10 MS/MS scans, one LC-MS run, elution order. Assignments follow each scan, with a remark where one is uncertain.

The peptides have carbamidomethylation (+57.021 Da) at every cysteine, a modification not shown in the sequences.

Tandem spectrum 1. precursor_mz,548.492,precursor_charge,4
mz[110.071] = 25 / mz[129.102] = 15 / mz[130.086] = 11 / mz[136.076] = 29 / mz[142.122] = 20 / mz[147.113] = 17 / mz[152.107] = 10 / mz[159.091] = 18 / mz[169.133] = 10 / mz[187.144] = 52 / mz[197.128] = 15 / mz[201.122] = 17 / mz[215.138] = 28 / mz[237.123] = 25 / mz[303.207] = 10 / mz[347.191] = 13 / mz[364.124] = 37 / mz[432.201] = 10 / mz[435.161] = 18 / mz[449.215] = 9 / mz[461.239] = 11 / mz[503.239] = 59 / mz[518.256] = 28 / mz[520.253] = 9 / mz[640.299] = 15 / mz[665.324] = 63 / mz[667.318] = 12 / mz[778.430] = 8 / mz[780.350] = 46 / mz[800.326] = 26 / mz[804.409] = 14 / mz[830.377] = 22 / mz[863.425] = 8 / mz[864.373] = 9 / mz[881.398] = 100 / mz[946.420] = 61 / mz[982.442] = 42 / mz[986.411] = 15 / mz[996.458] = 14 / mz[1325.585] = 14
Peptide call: VENEEHGAPELWCHPACR
Match probability: 0.90
Matched peaks: 503.239: y4, 640.299: y5, 800.326: y6, 986.411: y7, 1325.585: y10, 201.122: a2, 110.071: imm(H), 159.091: imm(W)
Probable co-eluting peptide: LTTDFGNAEK/2 at m/z 548.27, with 147.113: y1, 215.138: b2, 347.191: y3, 518.256: y5, 665.324: y6, 780.350: y7, 881.398: y8, 982.442: y9

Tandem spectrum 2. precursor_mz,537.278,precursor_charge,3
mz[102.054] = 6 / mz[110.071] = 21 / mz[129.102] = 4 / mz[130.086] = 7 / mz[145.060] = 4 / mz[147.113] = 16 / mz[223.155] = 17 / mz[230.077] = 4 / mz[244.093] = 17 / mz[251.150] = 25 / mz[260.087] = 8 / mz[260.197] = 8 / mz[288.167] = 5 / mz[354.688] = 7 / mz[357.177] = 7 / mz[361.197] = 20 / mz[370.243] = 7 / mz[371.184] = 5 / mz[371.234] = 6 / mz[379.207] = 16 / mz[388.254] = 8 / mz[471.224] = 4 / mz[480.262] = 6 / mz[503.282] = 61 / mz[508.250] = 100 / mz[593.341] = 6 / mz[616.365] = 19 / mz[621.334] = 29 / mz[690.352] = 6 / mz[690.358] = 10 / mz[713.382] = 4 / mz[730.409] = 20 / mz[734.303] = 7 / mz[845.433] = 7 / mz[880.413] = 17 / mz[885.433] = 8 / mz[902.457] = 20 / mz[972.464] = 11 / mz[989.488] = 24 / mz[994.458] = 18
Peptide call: HIQELSGDNIDQIK
Match probability: 0.99
Matched peaks: 147.113: y1, 260.197: y2, 388.254: y3, 503.282: y4, 616.365: y5, 730.409: y6, 845.433: y7, 902.457: y8, 989.488: y9, 251.150: b2, 379.207: b3, 508.250: b4, 621.334: b5, 354.688: b6++, 880.413: b8, 994.458: b9, 129.102: y1-H2O, 130.086: y1-NH3, 370.243: y3-H2O, 713.382: y6-NH3, 885.433: y8-NH3, 972.464: y9-NH3, 361.197: b3-H2O, 690.358: b6-H2O, 223.155: a2, 593.341: a5, 145.060: int. SG, 230.077: int. DN, 244.093: int. DQ, 260.087: int. SGD, 357.177: int. IDQ, 102.054: imm(E), 110.071: imm(H)

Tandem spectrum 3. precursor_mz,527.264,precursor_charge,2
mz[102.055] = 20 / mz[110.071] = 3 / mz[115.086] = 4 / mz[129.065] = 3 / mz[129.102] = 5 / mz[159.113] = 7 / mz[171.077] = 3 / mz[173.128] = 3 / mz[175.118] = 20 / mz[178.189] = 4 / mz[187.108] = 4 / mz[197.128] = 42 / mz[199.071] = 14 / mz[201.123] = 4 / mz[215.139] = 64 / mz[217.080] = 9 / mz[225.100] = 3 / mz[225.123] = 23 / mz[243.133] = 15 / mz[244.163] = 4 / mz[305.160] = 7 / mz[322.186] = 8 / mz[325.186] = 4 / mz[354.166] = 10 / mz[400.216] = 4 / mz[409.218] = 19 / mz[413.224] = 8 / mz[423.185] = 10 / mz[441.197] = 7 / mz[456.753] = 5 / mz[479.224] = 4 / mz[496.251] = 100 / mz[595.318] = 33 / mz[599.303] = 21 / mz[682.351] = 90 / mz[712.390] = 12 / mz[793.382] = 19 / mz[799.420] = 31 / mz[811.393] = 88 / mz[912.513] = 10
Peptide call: ELESVSSFR
Match probability: 0.99
Matched peaks: 175.118: y1, 322.186: y2, 409.218: y3, 496.251: y4, 595.318: y5, 682.351: y6, 811.393: y7, 243.133: b2, 305.160: y2-NH3, 479.224: y4-NH3, 793.382: y7-H2O, 225.123: b2-H2O, 354.166: b3-H2O, 441.197: b4-H2O, 102.055: a1, 215.139: a2, 159.113: int. SV-CO, 187.108: int. SV, 199.071: int. ES-H2O, 217.080: int. ES

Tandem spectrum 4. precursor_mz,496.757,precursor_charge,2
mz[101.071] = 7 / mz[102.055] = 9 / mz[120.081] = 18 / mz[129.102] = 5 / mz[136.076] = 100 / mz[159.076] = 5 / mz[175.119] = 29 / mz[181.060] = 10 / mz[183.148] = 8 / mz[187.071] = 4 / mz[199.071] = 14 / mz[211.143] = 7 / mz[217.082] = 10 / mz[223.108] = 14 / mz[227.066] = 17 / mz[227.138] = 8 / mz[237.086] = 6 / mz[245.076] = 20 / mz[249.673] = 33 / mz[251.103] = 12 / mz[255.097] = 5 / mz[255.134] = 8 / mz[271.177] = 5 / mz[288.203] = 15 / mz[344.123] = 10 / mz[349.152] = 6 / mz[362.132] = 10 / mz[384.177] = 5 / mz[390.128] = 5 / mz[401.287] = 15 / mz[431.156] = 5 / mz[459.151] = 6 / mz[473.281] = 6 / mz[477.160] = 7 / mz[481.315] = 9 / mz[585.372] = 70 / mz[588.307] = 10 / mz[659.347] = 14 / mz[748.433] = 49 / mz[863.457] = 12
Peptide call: EDYSPLIR
Match probability: 0.99
Matched peaks: 175.119: y1, 288.203: y2, 401.287: y3, 249.673: y4++, 585.372: y5, 748.433: y6, 863.457: y7, 245.076: b2, 271.177: y2-NH3, 481.315: y4-NH3, 227.066: b2-H2O, 390.128: b3-H2O, 477.160: b4-H2O, 102.055: a1, 217.082: a2, 183.148: int. PL-CO, 211.143: int. PL, 223.108: int. YS-CO, 251.103: int. YS, 136.076: imm(Y)

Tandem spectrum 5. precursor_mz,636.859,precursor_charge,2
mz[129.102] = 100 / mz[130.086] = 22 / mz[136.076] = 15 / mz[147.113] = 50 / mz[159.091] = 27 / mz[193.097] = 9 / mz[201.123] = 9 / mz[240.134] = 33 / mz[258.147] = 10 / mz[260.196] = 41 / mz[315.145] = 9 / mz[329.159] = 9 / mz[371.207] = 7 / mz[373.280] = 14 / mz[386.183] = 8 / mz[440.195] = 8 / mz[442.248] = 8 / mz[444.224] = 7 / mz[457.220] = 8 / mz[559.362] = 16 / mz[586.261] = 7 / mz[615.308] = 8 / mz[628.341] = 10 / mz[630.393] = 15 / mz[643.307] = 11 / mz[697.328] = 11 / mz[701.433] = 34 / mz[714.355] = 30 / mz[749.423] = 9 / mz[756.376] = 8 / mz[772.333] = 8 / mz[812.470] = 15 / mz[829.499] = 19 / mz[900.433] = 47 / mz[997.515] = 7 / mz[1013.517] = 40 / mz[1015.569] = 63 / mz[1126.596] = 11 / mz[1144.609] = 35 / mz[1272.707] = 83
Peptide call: KEWQAAWLLK
Match probability: 0.99
Matched peaks: 147.113: y1, 260.196: y2, 373.280: y3, 559.362: y4, 630.393: y5, 701.433: y6, 829.499: y7, 1015.569: y8, 1144.609: y9, 258.147: b2, 444.224: b3, 714.355: b6, 900.433: b7, 1013.517: b8, 1126.596: b9, 129.102: y1-H2O, 130.086: y1-NH3, 812.470: y7-NH3, 240.134: b2-H2O, 697.328: b6-NH3, 628.341: prec-NH3++, 1272.707: prec, 315.145: int. WQ, 329.159: int. AAW, 371.207: int. AWL, 386.183: int. WQA, 457.220: int. WQAA, 159.091: imm(W)

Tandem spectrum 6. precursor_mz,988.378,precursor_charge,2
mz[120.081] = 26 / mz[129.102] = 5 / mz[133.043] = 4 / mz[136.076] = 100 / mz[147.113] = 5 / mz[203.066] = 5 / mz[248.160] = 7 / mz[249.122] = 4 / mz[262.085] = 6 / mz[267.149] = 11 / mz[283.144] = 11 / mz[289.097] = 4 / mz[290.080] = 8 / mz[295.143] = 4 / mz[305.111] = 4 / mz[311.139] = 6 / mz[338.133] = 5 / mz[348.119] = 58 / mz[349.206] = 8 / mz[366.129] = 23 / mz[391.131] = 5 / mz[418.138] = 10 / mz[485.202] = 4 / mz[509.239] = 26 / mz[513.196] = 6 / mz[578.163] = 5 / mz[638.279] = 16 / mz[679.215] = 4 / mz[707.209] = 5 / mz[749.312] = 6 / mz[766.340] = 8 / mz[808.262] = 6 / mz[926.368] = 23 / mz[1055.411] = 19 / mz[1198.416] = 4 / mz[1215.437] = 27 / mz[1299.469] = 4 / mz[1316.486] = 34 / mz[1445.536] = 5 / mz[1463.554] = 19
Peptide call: DSYFFTCECQECTTK
Match probability: 0.99
Matched peaks: 147.113: y1, 248.160: y2, 349.206: y3, 509.239: y4, 638.279: y5, 766.340: y6, 926.368: y7, 1055.411: y8, 1215.437: y9, 1316.486: y10, 1463.554: y11, 203.066: b2, 366.129: b3, 513.196: b4, 129.102: y1-H2O, 749.312: y6-NH3, 1198.416: y9-NH3, 1299.469: y10-NH3, 1445.536: y11-H2O, 348.119: b3-H2O, 338.133: a3, 485.202: a4, 249.122: int. FT, 262.085: int. TC, 267.149: int. FF-CO, 283.144: int. YF-CO, 289.097: int. CQ, 290.080: int. CE, 295.143: int. FF, 311.139: int. YF, 418.138: int. ECQ, 120.081: imm(F), 133.043: imm(C(cam)), 136.076: imm(Y)

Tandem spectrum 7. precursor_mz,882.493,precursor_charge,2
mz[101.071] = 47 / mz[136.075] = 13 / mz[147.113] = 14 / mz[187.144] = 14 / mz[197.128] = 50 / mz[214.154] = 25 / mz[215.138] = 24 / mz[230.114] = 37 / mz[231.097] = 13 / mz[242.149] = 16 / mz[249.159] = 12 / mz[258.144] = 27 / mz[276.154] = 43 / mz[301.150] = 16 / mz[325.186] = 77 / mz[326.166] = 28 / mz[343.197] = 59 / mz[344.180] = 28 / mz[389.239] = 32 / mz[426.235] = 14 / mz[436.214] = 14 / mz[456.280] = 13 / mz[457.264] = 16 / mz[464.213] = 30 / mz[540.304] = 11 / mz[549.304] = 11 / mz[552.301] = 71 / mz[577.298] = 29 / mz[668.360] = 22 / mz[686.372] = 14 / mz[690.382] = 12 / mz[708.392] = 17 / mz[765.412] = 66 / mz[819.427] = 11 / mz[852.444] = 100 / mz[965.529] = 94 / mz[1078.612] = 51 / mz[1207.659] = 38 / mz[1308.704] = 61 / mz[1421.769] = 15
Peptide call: LTQLTEILSGGVYIEK
Match probability: 0.99
Matched peaks: 147.113: y1, 276.154: y2, 389.239: y3, 552.301: y4, 708.392: y6, 765.412: y7, 852.444: y8, 965.529: y9, 1078.612: y10, 1207.659: y11, 1308.704: y12, 215.138: b2, 343.197: b3, 456.280: b4, 686.372: b6, 258.144: y2-H2O, 690.382: y6-H2O, 197.128: b2-H2O, 325.186: b3-H2O, 326.166: b3-NH3, 540.304: b5-NH3, 668.360: b6-H2O, 187.144: a2, 214.154: int. QL-CO, 230.114: int. TQ, 231.097: int. TE, 242.149: int. QL, 301.150: int. SGGV, 344.180: int. LTE, 457.264: int. LTEI, 101.071: imm(Q), 136.075: imm(Y)

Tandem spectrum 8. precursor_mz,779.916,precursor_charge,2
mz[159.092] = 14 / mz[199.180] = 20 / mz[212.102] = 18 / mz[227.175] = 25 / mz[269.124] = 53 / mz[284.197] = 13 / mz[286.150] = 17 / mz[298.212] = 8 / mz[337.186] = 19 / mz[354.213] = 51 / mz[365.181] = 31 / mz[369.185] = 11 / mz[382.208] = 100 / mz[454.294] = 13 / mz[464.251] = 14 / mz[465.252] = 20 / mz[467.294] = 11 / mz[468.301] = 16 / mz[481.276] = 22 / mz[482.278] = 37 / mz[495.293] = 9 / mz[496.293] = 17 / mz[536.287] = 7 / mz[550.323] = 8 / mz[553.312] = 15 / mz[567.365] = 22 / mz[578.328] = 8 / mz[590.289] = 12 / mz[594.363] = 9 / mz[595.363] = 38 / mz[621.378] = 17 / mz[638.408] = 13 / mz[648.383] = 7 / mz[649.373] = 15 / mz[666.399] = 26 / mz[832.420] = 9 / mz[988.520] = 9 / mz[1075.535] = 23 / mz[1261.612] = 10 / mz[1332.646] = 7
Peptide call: LLAWSGVLEWQEK
Match probability: 0.99
Matched peaks: 590.289: y4, 832.420: y6, 988.520: y8, 1075.535: y9, 1261.612: y10, 1332.646: y11, 227.175: b2, 298.212: b3, 553.312: b5-H2O, 199.180: a2, 159.092: imm(W)

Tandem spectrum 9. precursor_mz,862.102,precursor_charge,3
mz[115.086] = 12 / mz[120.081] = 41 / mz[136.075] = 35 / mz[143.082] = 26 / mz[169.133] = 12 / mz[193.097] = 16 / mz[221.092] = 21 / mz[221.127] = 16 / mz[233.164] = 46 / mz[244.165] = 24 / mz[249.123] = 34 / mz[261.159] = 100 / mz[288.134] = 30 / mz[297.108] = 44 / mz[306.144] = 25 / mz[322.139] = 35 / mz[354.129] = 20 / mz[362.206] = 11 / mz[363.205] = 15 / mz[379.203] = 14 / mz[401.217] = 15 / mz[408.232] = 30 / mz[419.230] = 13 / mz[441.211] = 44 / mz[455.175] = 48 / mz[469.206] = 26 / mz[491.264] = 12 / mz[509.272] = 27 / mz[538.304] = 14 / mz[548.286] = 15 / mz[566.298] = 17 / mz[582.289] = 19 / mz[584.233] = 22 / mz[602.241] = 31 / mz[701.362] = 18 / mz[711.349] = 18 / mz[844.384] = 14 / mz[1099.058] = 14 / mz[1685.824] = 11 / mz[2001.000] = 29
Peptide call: AAASSPVTTLTQTMHDLAGLGSETPK
Match probability: 0.60
Other possibilities: something unlisted, 0.40
Matched peaks: 244.165: y2, 1685.824: y16, 2001.000: y19, 1099.058: y21++, 143.082: b2, 566.298: b7-H2O, 115.086: a2

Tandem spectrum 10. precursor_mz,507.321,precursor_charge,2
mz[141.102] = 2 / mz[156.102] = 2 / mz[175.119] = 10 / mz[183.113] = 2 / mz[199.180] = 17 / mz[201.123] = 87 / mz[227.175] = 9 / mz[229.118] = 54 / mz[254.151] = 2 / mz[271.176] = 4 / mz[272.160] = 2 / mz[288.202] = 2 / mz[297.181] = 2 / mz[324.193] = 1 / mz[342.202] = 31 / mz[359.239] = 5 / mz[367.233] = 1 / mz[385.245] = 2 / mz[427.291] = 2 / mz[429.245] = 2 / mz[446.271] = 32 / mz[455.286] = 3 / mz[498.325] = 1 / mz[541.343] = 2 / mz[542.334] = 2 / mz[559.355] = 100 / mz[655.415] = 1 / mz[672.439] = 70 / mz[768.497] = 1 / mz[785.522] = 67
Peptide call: DILILSALR
Match probability: 0.99
Matched peaks: 175.119: y1, 288.202: y2, 359.239: y3, 446.271: y4, 559.355: y5, 672.439: y6, 785.522: y7, 229.118: b2, 342.202: b3, 455.286: b4, 271.176: y2-NH3, 429.245: y4-NH3, 541.343: y5-H2O, 542.334: y5-NH3, 768.497: y7-NH3, 324.193: b3-H2O, 201.123: a2, 427.291: a4, 199.180: int. IL-CO, 227.175: int. IL, 254.151: int. LSA-H2O, 272.160: int. LSA, 385.245: int. ILSA

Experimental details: Conditions of this sample: material: cells. Digested with trypsin. Mass spectrometer used: Orbitrap Fusion Lumos.